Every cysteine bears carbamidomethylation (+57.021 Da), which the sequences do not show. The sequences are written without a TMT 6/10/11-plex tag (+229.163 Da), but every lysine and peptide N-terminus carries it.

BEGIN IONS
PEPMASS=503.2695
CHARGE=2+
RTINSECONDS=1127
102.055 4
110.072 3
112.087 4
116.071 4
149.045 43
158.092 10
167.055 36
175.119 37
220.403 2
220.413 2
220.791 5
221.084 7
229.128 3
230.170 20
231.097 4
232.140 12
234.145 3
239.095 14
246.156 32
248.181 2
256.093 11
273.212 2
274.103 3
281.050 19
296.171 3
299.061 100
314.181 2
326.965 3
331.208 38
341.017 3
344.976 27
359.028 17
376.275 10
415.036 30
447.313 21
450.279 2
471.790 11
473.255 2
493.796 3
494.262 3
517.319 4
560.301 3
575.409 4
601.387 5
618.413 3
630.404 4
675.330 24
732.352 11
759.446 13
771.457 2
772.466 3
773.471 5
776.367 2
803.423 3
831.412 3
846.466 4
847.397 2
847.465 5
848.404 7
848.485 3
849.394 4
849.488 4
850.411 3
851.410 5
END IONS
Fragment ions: imm R-NH3 at 112.087, y1-NH3 at 158.092, y1 at 175.119, tag ion at 230.170, y3-NH3 at 314.181, y3 at 331.208, precursor-H2O(2+) at 494.262, b3 at 560.301, b4 at 675.330, b5 at 732.352, a6 at 803.423, b6 at 831.412
Proposed peptide: SGWDGVR [fairly high, 95%]
PTMs: only the fixed ones
Calculated mass: 1004.5242 Da
Cleavages seen: 4 of 6
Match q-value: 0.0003
Stretches of unproven order: S1-W3

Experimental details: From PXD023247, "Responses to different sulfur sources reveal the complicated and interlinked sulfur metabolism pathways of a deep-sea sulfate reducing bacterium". This one is from Oceanidesulfovibrio marinus. Sample details: run type: fraction series; strain: CS1; material: cells. The digestion used trypsin. The measurements used Q Exactive Plus as the mass spectrometer and HCD for fragmentation.